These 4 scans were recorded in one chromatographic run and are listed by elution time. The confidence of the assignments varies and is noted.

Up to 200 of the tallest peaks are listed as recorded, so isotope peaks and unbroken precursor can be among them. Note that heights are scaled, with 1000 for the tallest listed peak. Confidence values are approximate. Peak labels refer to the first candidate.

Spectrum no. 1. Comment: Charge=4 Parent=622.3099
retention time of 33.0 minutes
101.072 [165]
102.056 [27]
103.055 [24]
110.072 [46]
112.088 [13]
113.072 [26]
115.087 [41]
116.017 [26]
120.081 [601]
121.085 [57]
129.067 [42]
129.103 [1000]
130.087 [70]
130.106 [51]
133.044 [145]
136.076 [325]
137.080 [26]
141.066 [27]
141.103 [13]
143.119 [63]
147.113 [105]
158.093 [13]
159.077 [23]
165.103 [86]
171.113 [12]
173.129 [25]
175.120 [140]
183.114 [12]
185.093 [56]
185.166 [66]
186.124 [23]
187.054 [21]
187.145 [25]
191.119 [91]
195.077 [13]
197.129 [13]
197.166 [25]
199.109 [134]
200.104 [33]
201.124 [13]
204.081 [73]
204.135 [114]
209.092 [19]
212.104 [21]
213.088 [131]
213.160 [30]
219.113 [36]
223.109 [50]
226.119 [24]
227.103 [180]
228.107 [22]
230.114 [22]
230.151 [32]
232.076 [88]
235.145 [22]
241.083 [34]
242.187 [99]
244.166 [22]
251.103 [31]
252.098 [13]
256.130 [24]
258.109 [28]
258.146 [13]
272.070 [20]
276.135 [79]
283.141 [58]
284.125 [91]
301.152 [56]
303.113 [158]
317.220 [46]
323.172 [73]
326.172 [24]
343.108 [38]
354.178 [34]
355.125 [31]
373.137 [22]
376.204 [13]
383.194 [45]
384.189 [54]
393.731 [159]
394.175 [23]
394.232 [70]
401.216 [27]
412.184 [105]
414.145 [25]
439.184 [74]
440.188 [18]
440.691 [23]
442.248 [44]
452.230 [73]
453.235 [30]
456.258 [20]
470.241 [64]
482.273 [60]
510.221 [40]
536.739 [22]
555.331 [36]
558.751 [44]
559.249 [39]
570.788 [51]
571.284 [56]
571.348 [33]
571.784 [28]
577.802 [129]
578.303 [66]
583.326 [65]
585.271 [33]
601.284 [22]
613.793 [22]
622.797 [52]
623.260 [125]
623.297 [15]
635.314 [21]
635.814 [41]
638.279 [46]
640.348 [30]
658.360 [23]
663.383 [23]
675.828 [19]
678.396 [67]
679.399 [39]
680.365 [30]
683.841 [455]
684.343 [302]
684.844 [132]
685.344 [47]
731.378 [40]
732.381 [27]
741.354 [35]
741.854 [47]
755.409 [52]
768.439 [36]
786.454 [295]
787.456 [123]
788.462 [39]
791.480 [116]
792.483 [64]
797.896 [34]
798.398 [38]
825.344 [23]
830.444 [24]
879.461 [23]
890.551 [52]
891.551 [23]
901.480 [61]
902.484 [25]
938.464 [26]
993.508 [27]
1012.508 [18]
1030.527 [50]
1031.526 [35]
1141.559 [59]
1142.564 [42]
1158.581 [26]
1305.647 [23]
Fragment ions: 147.11 is y(1); 204.14 is y(2); 317.22 is y(3); 786.45 is y(7); 393.73 is y(7)²⁺; 901.48 is y(8); 1030.53 is y(9); 1158.58 is y(10); 1305.65 is y(11); 242.19 is b(2); 680.37 is b(6); 376.20 is b(7)²⁺; 879.46 is b(8); 129.10 is y(1)-H2O; 130.09 is y(1)-NH3; 186.12 is y(2)-H2O; 768.44 is y(7)-H2O; 1012.51 is y(9)-H2O; 1141.56 is y(10)-NH3; 570.79 is y(10)-H2O²⁺; 571.28 is y(10)-NH3²⁺; 284.13 is int(PDA); 303.11 is int(C[Carbamidomethyl]AA); 323.17 is int(PD[Dehydrated]K); 355.13 is int(QED-H2O); 373.14 is int(QED); 412.18 is int(PDAQ); 439.18 is int(PEPD); 470.24 is int(PD[Dehydrated]KF); 510.22 is int(PEPDA); 583.33 is int(PD[Dehydrated]KFL); 638.28 is int(PEPDAQ); 640.35 is int(PD[Dehydrated]KFLG); 101.07 is Q immonium; 102.06 is E immonium; 120.08 is F immonium; 133.04 is C(cam) immonium; 121.09 is F immonium 13C; 130.11 is y(1)-H2O 13C; 394.23 is y(7)²⁺ 13C; 440.19 is int(PEPD) 13C; 571.78 is y(10)-NH3²⁺ 13C; 787.46 is y(7) 13C; 788.46 is y(7) 13C2; 902.48 is y(8) 13C; 1031.53 is y(9) 13C; 1142.56 is y(10)-NH3 13C
Top hit: LKPEPDAQC[Carbamidomethyl]AAFQEDPD[Dehydrated]KFLGK (prob. 0.35) or something unlisted (prob. 0.65)
Measured neutral mass: 2485.210 Da

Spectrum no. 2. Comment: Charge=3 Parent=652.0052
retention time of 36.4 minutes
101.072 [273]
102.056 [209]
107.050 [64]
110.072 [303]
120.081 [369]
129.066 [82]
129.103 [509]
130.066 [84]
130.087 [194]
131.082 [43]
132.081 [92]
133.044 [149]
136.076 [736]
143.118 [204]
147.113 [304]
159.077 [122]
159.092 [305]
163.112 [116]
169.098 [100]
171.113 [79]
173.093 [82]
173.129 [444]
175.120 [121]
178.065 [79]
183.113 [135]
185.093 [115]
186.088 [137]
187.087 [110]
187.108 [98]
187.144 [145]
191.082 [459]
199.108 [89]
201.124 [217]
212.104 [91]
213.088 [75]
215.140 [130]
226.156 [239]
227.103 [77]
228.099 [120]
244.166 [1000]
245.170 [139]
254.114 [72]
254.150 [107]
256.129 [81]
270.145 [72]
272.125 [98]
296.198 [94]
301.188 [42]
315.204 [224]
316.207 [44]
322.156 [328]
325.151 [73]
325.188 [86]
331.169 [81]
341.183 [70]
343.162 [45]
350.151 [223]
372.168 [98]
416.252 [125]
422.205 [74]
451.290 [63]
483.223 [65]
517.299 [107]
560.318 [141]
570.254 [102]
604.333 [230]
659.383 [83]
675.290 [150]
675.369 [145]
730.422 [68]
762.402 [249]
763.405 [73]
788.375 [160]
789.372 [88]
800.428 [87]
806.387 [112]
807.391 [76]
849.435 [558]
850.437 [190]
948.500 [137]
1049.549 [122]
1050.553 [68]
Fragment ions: 147.11 is y(1); 244.17 is y(2); 315.20 is y(3); 416.25 is y(4); 517.30 is y(5); 604.33 is y(6); 675.37 is y(7); 762.40 is y(8); 849.44 is y(9); 948.50 is y(10); 1049.55 is y(11); 350.15 is b(2); 806.39 is b(7); 129.10 is y(1)-H2O; 130.09 is y(1)-NH3; 226.16 is y(2)-H2O; 675.29 is b(6)-H2O; 788.38 is b(7)-H2O; 322.16 is a(2); 131.08 is int(GT-CO); 159.08 is int(GT); 169.10 is int(AP); 173.09 is int(TA); 173.13 is int(VT-CO); 183.11 is int(VT-H2O); 186.09 is int(GQ); 187.11 is int(VS); 187.14 is int(TL-CO); 201.12 is int(VT); 215.14 is int(TL); 270.15 is int(TAP); 372.17 is int(WGQ); 101.07 is Q immonium; 136.08 is Y immonium; 159.09 is W immonium; 245.17 is y(2) 13C; 316.21 is y(3) 13C; 763.41 is y(8) 13C; 789.37 is b(7)-H2O 13C; 807.39 is b(7) 13C; 850.44 is y(9) 13C; 1050.55 is y(11) 13C
Top hit: YWGQGTLVTVSSASTTAPK (prob. 0.99)
Molecular formula: C87H136N22O29
Theoretical neutral mass: 1952.9844 Da
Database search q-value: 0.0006
Measured neutral mass: 1952.994 Da
Order not fixed by the main ion series: Y1-W2, G3-L7

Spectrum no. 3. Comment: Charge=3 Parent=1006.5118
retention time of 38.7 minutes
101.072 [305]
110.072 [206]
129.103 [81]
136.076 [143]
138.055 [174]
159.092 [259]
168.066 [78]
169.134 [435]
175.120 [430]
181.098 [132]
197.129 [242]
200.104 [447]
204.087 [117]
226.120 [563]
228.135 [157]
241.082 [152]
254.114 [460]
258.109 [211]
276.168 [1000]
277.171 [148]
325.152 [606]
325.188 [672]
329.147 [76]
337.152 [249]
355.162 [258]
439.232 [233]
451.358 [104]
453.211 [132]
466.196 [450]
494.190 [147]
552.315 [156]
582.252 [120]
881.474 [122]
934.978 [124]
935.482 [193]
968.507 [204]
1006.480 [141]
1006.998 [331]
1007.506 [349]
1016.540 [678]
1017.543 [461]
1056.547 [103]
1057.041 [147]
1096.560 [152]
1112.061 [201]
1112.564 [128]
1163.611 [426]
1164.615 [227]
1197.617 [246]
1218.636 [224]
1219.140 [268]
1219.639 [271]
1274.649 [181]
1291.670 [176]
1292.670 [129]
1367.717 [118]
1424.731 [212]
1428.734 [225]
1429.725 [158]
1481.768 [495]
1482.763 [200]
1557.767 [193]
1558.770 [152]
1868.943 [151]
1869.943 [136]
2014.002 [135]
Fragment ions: 175.12 is y(1); 276.17 is y(2); 1016.54 is y(10); 1163.61 is y(11); 1291.67 is y(12); 1428.73 is y(13); 1557.77 is y(14); 1868.94 is y(17); 934.98 is y(17)²⁺; 1056.55 is y(20)²⁺; 1218.64 is y(23)²⁺; 254.11 is b(3); 325.15 is b(4); 453.21 is b(5); 582.25 is b(6); 1274.65 is y(12)-NH3; 1112.06 is y(21)-NH3²⁺; 226.12 is a(3); 169.13 is int(PV-CO); 197.13 is int(PV); 200.10 is int(AQ); 228.14 is int(VQ); 258.11 is int(QE); 325.19 is int(PVQ); 329.15 is int(AQE); 337.15 is int(QEP-H2O); 355.16 is int(QEP); 101.07 is Q immonium; 110.07 is H immonium; 277.17 is y(2) 13C; 935.48 is y(17)²⁺ 13C; 1017.54 is y(10) 13C; 1057.04 is y(20)²⁺ 13C; 1112.56 is y(21)-NH3²⁺ 13C; 1164.62 is y(11) 13C; 1219.14 is y(23)²⁺ 13C; 1219.64 is y(23)²⁺ 13C2; 1292.67 is y(12) 13C; 1429.73 is y(13) 13C; 1558.77 is y(14) 13C; 1869.94 is y(17) 13C
Top hit: D[Dehydrated]GVAQEPVQVGSPTIEHQFPLGAVTSDTR (prob. 0.40) or something unlisted (prob. 0.60)
Measured neutral mass: 3016.514 Da

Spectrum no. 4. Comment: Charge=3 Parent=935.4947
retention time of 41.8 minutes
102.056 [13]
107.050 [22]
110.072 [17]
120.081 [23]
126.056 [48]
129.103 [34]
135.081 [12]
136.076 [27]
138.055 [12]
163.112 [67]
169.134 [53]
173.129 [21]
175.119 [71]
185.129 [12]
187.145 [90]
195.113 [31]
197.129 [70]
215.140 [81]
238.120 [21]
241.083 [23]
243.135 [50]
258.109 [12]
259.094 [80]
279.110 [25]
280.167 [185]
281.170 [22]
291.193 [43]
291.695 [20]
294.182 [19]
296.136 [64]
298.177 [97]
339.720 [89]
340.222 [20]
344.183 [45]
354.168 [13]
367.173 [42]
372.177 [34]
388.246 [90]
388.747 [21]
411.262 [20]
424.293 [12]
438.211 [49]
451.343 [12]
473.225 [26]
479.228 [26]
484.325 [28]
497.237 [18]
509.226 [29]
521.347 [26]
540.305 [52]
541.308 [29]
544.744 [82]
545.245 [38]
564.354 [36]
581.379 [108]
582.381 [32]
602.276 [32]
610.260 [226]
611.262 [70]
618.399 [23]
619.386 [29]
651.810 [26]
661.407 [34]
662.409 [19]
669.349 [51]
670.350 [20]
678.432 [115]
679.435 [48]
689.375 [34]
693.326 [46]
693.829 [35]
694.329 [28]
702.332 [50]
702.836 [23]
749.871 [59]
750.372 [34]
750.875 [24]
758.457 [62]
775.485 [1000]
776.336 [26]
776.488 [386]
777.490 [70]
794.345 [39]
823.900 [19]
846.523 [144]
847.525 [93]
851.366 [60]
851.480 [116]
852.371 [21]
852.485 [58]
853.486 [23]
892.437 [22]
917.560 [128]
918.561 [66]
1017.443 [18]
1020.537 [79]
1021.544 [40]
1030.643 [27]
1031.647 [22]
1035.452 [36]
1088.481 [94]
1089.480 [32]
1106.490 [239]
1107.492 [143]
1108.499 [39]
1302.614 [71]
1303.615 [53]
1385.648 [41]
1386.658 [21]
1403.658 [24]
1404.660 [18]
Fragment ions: 175.12 is y(1); 484.33 is y(4); 581.38 is y(5); 291.19 is y(5)²⁺; 678.43 is y(6); 339.72 is y(6)²⁺; 775.49 is y(7); 388.25 is y(7)²⁺; 846.52 is y(8); 917.56 is y(9); 1030.64 is y(10); 296.14 is b(2); 367.17 is b(3); 438.21 is b(4); 610.26 is b(6); 794.35 is b(8); 851.37 is b(9); 1035.45 is b(11); 1106.49 is b(12); 602.28 is b(13)²⁺; 1302.61 is b(14); 651.81 is b(14)²⁺; 1403.66 is b(15); 702.33 is b(15)²⁺; 564.35 is y(5)-NH3; 661.41 is y(6)-NH3; 758.46 is y(7)-NH3; 776.34 is b(8)-H2O; 1017.44 is b(11)-H2O; 509.23 is b(11)-H2O²⁺; 1088.48 is b(12)-H2O; 544.74 is b(12)-H2O²⁺; 1385.65 is b(15)-H2O; 693.33 is b(15)-H2O²⁺; 749.87 is b(16)-H2O²⁺; 169.13 is int(PV-CO); 185.13 is int(LA); 187.15 is int(TI-CO); 195.11 is int(PP); 197.13 is int(PV); 215.14 is int(TI); 241.08 is int(EE-H2O); 243.14 is int(IE); 259.09 is int(EE); 280.17 is int(PVT-H2O); 294.18 is int(PPV); 298.18 is int(PVT); 344.18 is int(TIE); 354.17 is int(IEE-H2O); 372.18 is int(IEE); 411.26 is int(PVTI); 473.23 is int(TIEE); 497.24 is int(PSGPSA); 540.31 is int(PVTIE); 669.35 is int(PVTIEE); 102.06 is E immonium; 110.07 is H immonium; 281.17 is int(PVT-H2O) 13C; 291.70 is y(5)²⁺ 13C; 340.22 is y(6)²⁺ 13C; 388.75 is y(7)²⁺ 13C; 541.31 is int(PVTIE) 13C; 545.25 is b(12)-H2O²⁺ 13C; 582.38 is y(5) 13C; 611.26 is b(6) 13C; 662.41 is y(6)-NH3 13C; 670.35 is int(PVTIEE) 13C; 679.44 is y(6) 13C; 693.83 is b(15)-H2O²⁺ 13C; 694.33 is b(15)-H2O²⁺ 13C2; 702.84 is b(15)²⁺ 13C; 750.37 is b(16)-H2O²⁺ 13C; 750.88 is b(16)-H2O²⁺ 13C2; 776.49 is y(7) 13C; 777.49 is y(7) 13C2; 847.53 is y(8) 13C; 852.37 is b(9) 13C; 918.56 is y(9) 13C; 1031.65 is y(10) 13C; 1089.48 is b(12)-H2O 13C; 1107.49 is b(12) 13C; 1108.50 is b(12) 13C2; 1303.62 is b(14) 13C; 1386.66 is b(15)-H2O 13C; 1404.66 is b(15) 13C
Top hit: TH[Carbamidomethyl]AAGDPSGPSAPVTIEELAAPPPPVLR (prob. 0.50) or [Carbamidomethyl]-THAAGDPSGPSAPVTIEELAAPPPPVLR (prob. 0.25) or something unlisted (prob. 0.25)
Measured neutral mass: 2803.462 Da

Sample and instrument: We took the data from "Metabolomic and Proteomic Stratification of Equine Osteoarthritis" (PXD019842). Derived from Equus caballus. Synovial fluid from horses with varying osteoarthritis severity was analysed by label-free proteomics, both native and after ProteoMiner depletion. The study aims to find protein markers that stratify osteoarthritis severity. The sample: material: synovial fluid; extract: native (no depletion). Peptides were produced with trypsin as the protease. For these measurements the instrument was Q Exactive.